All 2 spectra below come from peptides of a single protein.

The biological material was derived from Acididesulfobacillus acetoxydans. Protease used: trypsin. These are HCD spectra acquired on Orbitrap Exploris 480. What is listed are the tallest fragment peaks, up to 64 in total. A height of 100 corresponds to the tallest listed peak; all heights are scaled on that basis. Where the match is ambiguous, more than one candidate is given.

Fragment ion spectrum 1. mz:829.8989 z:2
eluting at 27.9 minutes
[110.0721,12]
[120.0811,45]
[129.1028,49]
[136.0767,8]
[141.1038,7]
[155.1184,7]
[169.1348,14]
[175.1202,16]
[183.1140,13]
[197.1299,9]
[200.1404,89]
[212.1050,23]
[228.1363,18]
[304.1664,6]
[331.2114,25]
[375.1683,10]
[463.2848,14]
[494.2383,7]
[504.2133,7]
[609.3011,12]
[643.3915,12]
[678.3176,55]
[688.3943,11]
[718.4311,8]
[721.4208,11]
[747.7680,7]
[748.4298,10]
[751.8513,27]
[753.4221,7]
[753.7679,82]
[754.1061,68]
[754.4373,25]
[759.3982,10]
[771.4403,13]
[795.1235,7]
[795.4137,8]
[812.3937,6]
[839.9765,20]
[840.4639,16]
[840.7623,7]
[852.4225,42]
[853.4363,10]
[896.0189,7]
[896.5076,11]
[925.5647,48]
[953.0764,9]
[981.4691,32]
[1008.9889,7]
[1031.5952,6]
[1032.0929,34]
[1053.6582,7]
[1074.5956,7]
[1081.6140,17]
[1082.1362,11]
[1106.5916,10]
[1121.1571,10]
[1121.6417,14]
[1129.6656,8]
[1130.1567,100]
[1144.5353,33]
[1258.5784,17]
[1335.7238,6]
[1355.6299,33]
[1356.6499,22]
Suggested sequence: GVFPNYEGSVYDGVR
Conf.: 99%
Fragment matches: 120.0811 -> immonium F, 129.1028 -> a2, 136.0767 -> immonium Y, 175.1202 -> y1, 304.1664 -> b3, 331.2114 -> y3, 375.1683 -> int. PNY, 504.2133 -> int. PNYE, 609.3011 -> y5, 678.3176 -> b6, 751.8513 -> y13(2+), 795.4137 -> y7, 852.4225 -> y8, 981.4691 -> y9, 1144.5353 -> y10, 1258.5784 -> y11, 1355.6299 -> y12

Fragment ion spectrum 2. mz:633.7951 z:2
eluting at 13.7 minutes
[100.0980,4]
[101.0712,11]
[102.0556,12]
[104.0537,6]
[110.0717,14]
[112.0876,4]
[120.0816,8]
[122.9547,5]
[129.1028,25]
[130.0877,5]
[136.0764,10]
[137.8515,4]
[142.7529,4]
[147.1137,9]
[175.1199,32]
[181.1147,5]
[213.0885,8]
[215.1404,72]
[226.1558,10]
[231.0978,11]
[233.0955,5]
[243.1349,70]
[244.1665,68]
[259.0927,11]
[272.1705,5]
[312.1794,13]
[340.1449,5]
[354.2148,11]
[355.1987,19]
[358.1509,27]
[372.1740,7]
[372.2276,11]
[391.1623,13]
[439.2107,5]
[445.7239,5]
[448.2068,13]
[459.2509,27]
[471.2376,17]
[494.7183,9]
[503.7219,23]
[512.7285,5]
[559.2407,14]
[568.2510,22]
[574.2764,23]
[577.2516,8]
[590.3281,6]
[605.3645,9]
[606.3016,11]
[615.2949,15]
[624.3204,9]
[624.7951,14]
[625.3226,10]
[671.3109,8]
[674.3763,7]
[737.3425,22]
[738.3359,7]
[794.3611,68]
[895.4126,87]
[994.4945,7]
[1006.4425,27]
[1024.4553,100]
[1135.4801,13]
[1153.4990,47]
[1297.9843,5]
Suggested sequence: IEETGYDFHR
Conf.: 99%
Fragment matches: 102.0556 -> immonium E, 110.0717 -> immonium H, 112.0876 -> immonium R-17, 120.0816 -> immonium F, 136.0764 -> immonium Y, 175.1199 -> y1, 213.0885 -> int. ET-18, 215.1404 -> a2, 231.0978 -> int. ET, 243.1349 -> b2, 259.0927 -> int. EE, 312.1794 -> y2, 372.1740 -> b3, 448.2068 -> y7(2+), 459.2509 -> y3, 503.7219 -> y8-18(2+), 512.7285 -> y8(2+), 568.2510 -> y9-18(2+), 574.2764 -> y4, 577.2516 -> y9(2+), 624.7951 -> precursor-18(2+), 737.3425 -> y5, 794.3611 -> y6, 895.4126 -> y7, 1006.4425 -> y8-18, 1024.4553 -> y8, 1135.4801 -> y9-18, 1153.4990 -> y9

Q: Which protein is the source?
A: Ribonucleoside-diphosphate reductase (DEACI_0682, A0A8S0VVS0).

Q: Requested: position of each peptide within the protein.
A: IEETGYDFHR (485-494), GVFPNYEGSVYDGVR (771-785).

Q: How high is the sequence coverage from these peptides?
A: 25 of 1198 residues (2%).